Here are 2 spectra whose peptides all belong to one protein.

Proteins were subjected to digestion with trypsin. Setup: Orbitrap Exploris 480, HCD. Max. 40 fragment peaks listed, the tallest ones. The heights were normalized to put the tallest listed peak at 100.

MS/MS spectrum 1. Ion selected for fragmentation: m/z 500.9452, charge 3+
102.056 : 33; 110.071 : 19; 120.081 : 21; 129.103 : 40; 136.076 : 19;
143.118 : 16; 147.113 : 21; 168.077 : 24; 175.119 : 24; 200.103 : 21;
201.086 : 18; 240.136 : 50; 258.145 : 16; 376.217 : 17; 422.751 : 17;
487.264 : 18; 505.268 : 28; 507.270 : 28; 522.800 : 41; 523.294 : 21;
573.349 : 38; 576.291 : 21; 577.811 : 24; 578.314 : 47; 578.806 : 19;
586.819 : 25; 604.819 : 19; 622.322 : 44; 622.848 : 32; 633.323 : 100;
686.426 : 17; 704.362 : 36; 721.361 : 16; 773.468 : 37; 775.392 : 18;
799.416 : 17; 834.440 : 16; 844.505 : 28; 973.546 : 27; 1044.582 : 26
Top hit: GSLAQAEASLAQAKR
Assignment confidence: high, 99%
Interpreted peaks: y1+ = 175.119, y5+ = 573.349, y6+ = 686.426, y7+ = 773.468, y8+ = 844.505, y8++ = 422.751, y9+ = 973.546, y10+ = 1044.582, y10++ = 522.800, y11++ = 586.819, b3+ = 258.145, y11-H2O++ = 577.811, y11-NH3++ = 578.314, b3-H2O+ = 240.136, imm(E) = 102.056
Looks chimeric with: EKDLLEAAGAEAASK (3+, m/z 501.60): y1+ = 147.113, y7+ = 633.323, y8+ = 704.362, y9+ = 775.392, b7+ = 799.416

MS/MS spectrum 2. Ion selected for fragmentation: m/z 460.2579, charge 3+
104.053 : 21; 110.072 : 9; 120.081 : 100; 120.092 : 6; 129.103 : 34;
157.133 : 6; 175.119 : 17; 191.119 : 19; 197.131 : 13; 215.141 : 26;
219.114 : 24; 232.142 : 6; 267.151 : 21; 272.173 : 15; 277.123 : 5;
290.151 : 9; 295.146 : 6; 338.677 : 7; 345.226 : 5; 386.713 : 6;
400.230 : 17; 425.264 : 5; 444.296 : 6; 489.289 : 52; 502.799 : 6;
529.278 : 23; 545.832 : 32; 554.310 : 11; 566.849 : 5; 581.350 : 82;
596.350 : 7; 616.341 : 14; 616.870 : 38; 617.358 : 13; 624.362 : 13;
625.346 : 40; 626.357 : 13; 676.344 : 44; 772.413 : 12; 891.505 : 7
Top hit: MDKLFKGDVVAR
Assignment confidence: high, 99%
Interpreted peaks: y1+ = 175.119, y3+ = 345.226, y4+ = 444.296, y6+ = 616.341, y8+ = 891.505, y9++ = 502.799, y10++ = 566.849, y11++ = 624.362, imm(M) = 104.053, imm(F) = 120.081
Looks chimeric with: FFAEHIR (2+, m/z 460.24): b2+ = 295.146, y3+ = 425.264, y4+ = 554.310, y5+ = 625.346, y6+ = 772.413

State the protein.
Efflux transporter periplasmic adaptor subunit (C3Y92_13035, A0A4P6I2N6, Solidesulfovibrio carbinolicus).

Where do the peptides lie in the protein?
GSLAQAEASLAQAKR (117-131), MDKLFKGDVVAR (136-147).

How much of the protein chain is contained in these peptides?
In residues: 27 of 426, or 6%.